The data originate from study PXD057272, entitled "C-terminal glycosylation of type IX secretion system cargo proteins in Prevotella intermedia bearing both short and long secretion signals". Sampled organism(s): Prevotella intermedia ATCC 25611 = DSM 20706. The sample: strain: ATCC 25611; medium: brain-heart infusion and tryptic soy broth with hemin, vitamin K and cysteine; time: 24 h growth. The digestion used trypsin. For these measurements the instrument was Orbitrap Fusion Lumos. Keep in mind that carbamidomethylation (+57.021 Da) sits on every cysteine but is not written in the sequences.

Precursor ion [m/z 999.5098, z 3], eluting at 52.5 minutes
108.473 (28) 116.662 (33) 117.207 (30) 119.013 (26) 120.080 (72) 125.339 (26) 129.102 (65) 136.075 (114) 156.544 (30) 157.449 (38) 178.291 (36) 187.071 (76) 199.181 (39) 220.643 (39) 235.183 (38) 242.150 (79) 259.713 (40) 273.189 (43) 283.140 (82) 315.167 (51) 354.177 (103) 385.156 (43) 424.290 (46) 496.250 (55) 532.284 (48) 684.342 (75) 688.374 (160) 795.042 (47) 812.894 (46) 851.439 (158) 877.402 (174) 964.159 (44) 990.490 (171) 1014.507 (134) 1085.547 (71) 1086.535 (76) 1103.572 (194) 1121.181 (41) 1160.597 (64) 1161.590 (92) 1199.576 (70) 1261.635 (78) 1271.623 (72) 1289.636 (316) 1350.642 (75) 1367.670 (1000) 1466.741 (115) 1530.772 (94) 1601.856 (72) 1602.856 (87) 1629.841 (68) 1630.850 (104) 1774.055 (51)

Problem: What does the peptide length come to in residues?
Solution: Residues: 26.

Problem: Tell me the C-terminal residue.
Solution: Arginine, i.e. R.

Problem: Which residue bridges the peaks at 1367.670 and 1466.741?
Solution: The separation is 99.071, consistent with valine (V) at residue mass 99.068.

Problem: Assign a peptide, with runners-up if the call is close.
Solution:
1. EFRIESDLLGELQVPANAYYGVQTQR, secure

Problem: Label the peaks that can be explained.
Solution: 120.080: imm(F), 136.075: imm(Y), 187.071: GE internal, 242.150: LQ internal, 283.140: PAN internal, 354.177: PANA internal, 532.284: y4, 684.342: y12++, 688.374: y6, 851.439: y7, 877.402: b7, 990.490: b8, 1014.507: y8, 1085.547: y9, 1086.535: b9-NH3, 1103.572: b9, 1160.597: b10, 1161.590: y21++, 1199.576: y10, 1261.635: a11, 1271.623: b11-H2O, 1289.636: b11, 1350.642: y12-NH3, 1367.670: y12, 1466.741: y13, 1530.772: b13, 1601.856: a14, 1602.856: a14 isotope, 1629.841: b14, 1630.850: b14 isotope

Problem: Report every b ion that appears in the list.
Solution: b7, b8, b9, b10, b11, b13 and b14.

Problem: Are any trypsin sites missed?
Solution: The chain stayed uncut after R3, which makes 1.